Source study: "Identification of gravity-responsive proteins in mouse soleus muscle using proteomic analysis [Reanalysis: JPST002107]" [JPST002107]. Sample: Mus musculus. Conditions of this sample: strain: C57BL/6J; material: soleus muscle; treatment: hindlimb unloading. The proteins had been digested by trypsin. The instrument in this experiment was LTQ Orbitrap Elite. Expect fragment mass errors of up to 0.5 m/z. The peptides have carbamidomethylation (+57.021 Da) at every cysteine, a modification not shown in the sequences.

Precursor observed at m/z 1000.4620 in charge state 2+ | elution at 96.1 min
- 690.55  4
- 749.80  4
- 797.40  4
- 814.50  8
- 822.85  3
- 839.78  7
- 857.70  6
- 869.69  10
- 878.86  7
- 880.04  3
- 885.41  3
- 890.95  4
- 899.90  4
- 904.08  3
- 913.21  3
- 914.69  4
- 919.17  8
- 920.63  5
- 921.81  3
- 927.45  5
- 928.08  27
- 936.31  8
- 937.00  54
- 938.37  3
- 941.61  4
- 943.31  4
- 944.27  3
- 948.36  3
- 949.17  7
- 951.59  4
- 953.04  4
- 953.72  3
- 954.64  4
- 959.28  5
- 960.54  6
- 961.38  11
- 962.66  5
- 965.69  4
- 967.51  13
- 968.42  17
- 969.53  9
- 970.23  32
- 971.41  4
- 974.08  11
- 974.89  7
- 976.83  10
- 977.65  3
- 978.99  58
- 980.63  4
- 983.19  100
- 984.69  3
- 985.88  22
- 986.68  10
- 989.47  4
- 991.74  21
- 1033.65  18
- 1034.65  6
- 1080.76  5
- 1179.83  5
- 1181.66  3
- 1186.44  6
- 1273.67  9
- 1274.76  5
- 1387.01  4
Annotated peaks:
| m/z | ion |
|---|---|
| 690.55 | y7 |
| 920.63 | y9 |
| 1033.65 | y10 |
| 1273.67 | y12 |
| 814.50 | b7 |
| 967.51 | b8 |
| 1181.66 | b10 |
| 797.40 | b7-NH3 |
| 991.74 | prec-H2O++ |
| 921.81 | y9 iso1 |
| 1034.65 | y10 iso1 |
| 1274.76 | y12 iso1 |
Best hit: NLQEEISDLTEQLGSTGK + a calcium ion in place of two protons (+37.947 Da) (site open)
Confidence: 0.40
Other possibilities: something else (0.60)
Precursor neutral mass: 1998.909 Da